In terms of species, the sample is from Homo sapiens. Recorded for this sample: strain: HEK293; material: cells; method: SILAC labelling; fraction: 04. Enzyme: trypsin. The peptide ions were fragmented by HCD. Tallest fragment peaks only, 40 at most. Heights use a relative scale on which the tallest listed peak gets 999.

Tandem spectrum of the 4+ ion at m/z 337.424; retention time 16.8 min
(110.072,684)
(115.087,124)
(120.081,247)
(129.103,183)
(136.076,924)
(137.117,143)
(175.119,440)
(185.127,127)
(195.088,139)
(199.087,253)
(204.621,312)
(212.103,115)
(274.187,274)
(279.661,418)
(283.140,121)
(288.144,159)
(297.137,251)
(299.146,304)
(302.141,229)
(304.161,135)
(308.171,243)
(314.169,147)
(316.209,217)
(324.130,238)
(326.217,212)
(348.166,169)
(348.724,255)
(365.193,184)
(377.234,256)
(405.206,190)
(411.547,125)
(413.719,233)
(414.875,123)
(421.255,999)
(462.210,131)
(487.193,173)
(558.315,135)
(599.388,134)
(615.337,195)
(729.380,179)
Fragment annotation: 110.072 (Imm-H); 120.081 (Imm-F); 136.076 (Imm-Y); 175.119 (y1); 195.088 (int GH); 212.103 (int PN); 274.187 (y2); 279.661 (y4++); 308.171 (y5++); 365.193 (y6++); 405.206 (y7-NH3++); 411.547 (y10+++); 413.719 (y7++); 421.255 (y3); 558.315 (y4); 615.337 (y5); 729.380 (y6)
Peptide: NSRYPNGHFVR
Conf.: 99%
Also possible: none close
Modified residues: none
Formula: C59H87N21O16
Monoisotopic mass: 1345.6640 Da
Share of listed intensity explained: 57%
Backbone bonds with an ion: 8 of 10
Taxon: Homo sapiens
Precursor neutral mass: 1345.667 Da